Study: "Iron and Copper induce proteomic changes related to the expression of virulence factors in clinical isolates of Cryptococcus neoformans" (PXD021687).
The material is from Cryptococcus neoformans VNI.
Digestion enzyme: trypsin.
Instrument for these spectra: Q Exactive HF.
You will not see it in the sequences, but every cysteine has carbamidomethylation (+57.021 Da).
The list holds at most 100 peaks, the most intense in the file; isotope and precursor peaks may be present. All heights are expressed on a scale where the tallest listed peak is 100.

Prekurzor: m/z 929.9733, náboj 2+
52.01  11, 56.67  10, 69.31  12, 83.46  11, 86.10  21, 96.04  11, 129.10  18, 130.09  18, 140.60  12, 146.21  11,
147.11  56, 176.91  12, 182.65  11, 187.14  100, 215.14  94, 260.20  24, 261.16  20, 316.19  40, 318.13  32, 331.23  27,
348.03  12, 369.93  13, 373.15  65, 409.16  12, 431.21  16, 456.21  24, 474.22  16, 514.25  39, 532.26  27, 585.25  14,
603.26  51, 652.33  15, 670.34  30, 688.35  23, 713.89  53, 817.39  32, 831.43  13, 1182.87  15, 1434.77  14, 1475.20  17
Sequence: TITN(deam)TGVEPGTNVDQAIK
P(correct): 99%
Molecular formula: C78H131N21O31; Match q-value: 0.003; Observed mass: 1857.932 Da; Stretches of unproven order: T1-I2, G6-V7, P9-Q15
Fragment assignments:
  187.14 a2+
  215.14 b2+
  147.11 y1+
  316.19 b3+
  514.25 b5-H2O+
  318.13 TN(deam)T internal
  817.39 b8+
  670.34 b7-H2O+
  532.26 b5+
  331.23 y3+
  260.20 y2+
  688.35 b7+
  86.10 L/I immonium
  130.09 y1-NH3+
  129.10 y1-H2O+
  431.21 b4+